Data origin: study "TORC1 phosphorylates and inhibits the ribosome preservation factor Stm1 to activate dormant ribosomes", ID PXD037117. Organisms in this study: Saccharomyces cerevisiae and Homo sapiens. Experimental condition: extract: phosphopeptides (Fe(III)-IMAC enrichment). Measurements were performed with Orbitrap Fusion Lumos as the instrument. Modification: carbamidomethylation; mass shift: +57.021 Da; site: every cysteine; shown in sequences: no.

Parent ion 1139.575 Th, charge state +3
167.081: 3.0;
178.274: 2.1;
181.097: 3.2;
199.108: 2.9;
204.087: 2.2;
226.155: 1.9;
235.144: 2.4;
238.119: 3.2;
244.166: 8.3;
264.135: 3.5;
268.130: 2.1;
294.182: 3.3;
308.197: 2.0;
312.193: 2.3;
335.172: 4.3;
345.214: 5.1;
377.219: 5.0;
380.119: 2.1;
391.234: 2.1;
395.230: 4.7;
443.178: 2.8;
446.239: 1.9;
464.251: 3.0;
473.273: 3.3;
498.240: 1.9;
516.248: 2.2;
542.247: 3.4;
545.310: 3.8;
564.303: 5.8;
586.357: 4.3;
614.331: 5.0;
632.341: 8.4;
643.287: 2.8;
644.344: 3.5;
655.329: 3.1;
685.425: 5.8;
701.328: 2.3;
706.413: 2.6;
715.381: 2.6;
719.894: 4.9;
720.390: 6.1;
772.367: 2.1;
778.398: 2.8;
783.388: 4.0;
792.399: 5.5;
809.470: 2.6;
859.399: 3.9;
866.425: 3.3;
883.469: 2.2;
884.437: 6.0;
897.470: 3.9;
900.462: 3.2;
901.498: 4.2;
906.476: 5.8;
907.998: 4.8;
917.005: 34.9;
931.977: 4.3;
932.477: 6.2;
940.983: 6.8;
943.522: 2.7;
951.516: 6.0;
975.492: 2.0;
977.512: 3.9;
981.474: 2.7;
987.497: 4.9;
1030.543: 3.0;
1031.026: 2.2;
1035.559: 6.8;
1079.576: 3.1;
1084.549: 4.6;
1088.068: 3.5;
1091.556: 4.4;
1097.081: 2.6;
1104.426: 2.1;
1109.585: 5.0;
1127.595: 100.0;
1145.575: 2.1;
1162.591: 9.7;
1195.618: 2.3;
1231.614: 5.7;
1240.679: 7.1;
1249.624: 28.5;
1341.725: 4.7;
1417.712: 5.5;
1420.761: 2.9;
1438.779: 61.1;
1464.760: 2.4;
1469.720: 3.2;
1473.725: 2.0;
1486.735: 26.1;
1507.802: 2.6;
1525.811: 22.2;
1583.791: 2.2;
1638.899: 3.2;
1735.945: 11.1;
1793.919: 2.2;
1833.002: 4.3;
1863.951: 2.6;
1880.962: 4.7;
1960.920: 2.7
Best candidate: YVKPMTSVANASPAS(ph)PPLSPTIPETDVLQTPK (confidence 99%)
Modified residues: phosphorylation on S15
Elemental formula: C149H243N36O51PS
Monoisotopic mass: 3415.6986 Da
Matched intensity: 78%
Stretches of unproven order: Y1-K3, P4-V8, P13-A14, T25-D26, P31-K32
Labelled peaks:
181.097: int(PT-18)
199.108: int(PT)
226.155: y2-18
235.144: a2
244.166: y2
294.182: int(PTI-18)
308.197: int(PPL)
312.193: int(PTI)
345.214: y3
391.234: b3
395.230: int(PPLS)
443.178: int(PETD)
473.273: y4
516.248: int(PMTSV)
542.247: int(PETDV)
564.303: y10^2
586.357: y5
643.287: int(PAS(ph)PPL)
655.329: int(PETDVL)
685.425: y6
719.894: y13^2
720.390: y13^2 iso1
792.399: b16-98^2
897.470: b18-98^2
901.498: y8
906.476: b8
907.998: y17-18^2
917.005: y17^2
940.983: b19-98^2
951.516: y18-98^2
977.512: b9
1030.543: y9
1035.559: y20-98^2
1084.549: y20^2
1091.556: b10
1109.585: y10-18
1127.595: y10
1162.591: b11
1231.614: b12-18
1240.679: y11
1249.624: b12
1341.725: y12
1417.712: b14
1420.761: y13-18
1438.779: y13
1464.760: y29-98^2
1486.735: b15-98
1507.802: y14-18
1525.811: y14
1583.791: b16-98
1638.899: y15
1735.945: y16
1793.919: b18-98
1833.002: y17
1880.962: b19-98
1960.920: b19-18